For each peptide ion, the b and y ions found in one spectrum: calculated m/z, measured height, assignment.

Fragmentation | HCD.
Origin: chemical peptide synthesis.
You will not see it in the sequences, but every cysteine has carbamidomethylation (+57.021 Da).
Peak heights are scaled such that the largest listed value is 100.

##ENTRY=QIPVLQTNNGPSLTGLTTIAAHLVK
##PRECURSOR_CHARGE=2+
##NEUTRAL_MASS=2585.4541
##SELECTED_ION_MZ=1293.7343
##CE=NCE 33
Ion m/z	I(rel)	label
147.113	21	y(1)+
242.150	89	b(2)+
246.181	10	y(2)+
339.203	26	b(3)+
359.265	26	y(3)+
438.271	100	b(4)+
496.324	54	y(4)+
567.361	35	y(5)+
638.398	77	y(6)+
751.482	18	y(7)+
852.530	31	y(8)+
953.578	44	y(9)+
1123.683	53	y(11)+
1162.621	8	b(11)+
1173.163	14	y(23)++
1220.682	11	b(24)++
1224.731	80	y(12)+
1337.815	10	y(13)+
1424.847	13	y(14)+
1521.900	48	y(15)+
1578.921	78	y(16)+
1692.964	30	y(17)+
1807.007	22	y(18)+
1908.055	28	y(19)+
END

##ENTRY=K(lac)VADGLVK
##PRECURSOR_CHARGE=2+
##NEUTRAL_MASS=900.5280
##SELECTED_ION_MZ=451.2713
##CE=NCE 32
Ion m/z	I(rel)	label
147.113	28	y(1)+
246.181	13	y(2)+
266.160	1	y(5)++
300.192	14	b(2)+
359.265	1	y(3)+
371.229	7	b(3)+
416.287	19	y(4)+
486.256	2	b(4)+
531.314	8	y(5)+
543.277	3	b(5)+
602.351	100	y(6)+
656.361	3	b(6)+
701.419	23	y(7)+
755.430	1	b(7)+
END

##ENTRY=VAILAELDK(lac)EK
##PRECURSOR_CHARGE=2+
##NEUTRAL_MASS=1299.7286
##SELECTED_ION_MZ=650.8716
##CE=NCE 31
Ion m/z	I(rel)	label
147.113	16	y(1)+
171.113	71	b(2)+
276.155	9	y(2)+
284.197	77	b(3)+
352.695	1	y(5)++
397.281	8	b(4)+
468.318	5	b(5)+
476.271	22	y(3)+
509.277	4	y(8)++
565.819	1	y(9)++
591.298	26	y(4)+
597.361	3	b(6)+
704.383	29	y(5)+
833.425	49	y(6)+
904.462	100	y(7)+
1017.546	77	y(8)+
1025.588	1	b(9)+
1130.630	21	y(9)+
1201.667	7	y(10)+
END

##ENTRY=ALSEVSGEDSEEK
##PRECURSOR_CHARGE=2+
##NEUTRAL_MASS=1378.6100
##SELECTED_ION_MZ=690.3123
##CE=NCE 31
Ion m/z	I(rel)	label
147.113	13	y(1)+
185.128	49	b(2)+
272.160	25	b(3)+
276.155	10	y(2)+
397.164	1	y(7)++
401.203	17	b(4)+
405.198	4	y(3)+
440.680	1	y(8)++
490.214	2	y(9)++
492.230	16	y(4)+
500.271	4	b(5)+
598.252	1	y(11)++
607.257	12	y(5)+
644.325	1	b(7)+
654.794	1	y(12)++
736.300	6	y(6)+
773.368	1	b(8)+
793.321	34	y(7)+
880.353	100	y(8)+
888.395	1	b(9)+
979.421	35	y(9)+
1108.464	14	y(10)+
1195.496	39	y(11)+
END

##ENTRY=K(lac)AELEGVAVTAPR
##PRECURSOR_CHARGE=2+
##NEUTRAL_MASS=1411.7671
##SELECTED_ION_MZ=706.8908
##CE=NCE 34
Ion m/z	I(rel)	label
175.119	17	y(1)+
272.160	50	b(2)+
272.172	7	y(2)+
343.209	9	y(3)+
357.219	3	y(7)++
401.203	88	b(3)+
444.257	17	y(4)+
514.287	10	b(4)+
543.325	18	y(5)+
614.362	39	y(6)+
643.330	10	b(5)+
700.351	2	b(6)+
713.430	12	y(7)+
770.452	100	y(8)+
799.420	3	b(7)+
870.457	3	b(8)+
899.495	77	y(9)+
1012.579	59	y(10)+
1141.610	68	b(11)+
1141.621	68	y(11)+
1212.658	37	y(12)+
END

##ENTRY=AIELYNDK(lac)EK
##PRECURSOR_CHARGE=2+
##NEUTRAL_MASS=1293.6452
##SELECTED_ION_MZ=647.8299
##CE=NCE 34
Ion m/z	I(rel)	label
147.113	24	y(1)+
185.128	80	b(2)+
276.155	4	y(2)+
314.171	41	b(3)+
427.255	4	b(4)+
434.706	5	y(6)++
476.271	30	y(3)+
491.248	2	y(7)++
591.298	30	y(4)+
705.341	56	y(5)+
868.405	100	y(6)+
981.489	61	y(7)+
1110.531	70	y(8)+
1148.547	11	b(9)+
END

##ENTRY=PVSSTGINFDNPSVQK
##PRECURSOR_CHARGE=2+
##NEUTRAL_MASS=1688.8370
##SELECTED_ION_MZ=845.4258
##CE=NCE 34
Ion m/z	I(rel)	label
147.113	22	y(1)+
197.128	78	b(2)+
275.171	19	y(2)+
284.160	55	b(3)+
371.193	15	b(4)+
374.240	20	y(3)+
461.272	9	y(4)+
529.262	6	b(6)+
558.325	100	y(5)+
672.367	38	y(6)+
787.394	33	y(7)+
934.463	29	y(8)+
1018.484	10	b(10)+
1048.506	53	y(9)+
1132.527	6	b(11)+
1161.590	15	y(10)+
1218.611	54	y(11)+
1319.659	26	y(12)+
1406.691	17	y(13)+
1493.723	60	y(14)+
END